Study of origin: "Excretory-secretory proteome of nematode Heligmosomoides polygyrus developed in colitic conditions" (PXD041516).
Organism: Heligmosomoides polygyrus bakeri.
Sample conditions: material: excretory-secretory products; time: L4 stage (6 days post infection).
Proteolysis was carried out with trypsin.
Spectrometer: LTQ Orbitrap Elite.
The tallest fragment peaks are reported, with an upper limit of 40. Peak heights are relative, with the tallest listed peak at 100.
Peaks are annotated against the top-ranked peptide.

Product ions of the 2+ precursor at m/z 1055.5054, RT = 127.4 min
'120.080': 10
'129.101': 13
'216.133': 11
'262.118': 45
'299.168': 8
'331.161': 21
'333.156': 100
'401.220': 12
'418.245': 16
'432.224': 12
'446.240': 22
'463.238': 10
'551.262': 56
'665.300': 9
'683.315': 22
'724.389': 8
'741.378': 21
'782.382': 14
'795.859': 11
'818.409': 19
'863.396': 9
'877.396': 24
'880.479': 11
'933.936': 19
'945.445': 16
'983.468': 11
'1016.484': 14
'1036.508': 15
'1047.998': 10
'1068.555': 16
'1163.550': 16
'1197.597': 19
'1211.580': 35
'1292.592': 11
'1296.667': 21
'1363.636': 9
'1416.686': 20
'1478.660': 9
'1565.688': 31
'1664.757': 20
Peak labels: 333.156 -> b3; 551.262 -> y4-H2O; 262.118 -> b2; 1565.688 -> y13; 446.240 -> b4; 683.315 -> y5; 1664.757 -> y14; 818.409 -> b8; 1163.550 -> y9; 418.245 -> a4; 945.445 -> y7; 1016.484 -> y8; 782.382 -> y6; 129.101 -> y1-H2O; 1292.592 -> y10; 120.080 -> imm. F; 1478.660 -> y12; 1363.636 -> y11
Putative IDs:
#1 FNAIVSDAEFAYVNW(ox)YGK (confidence 0.35)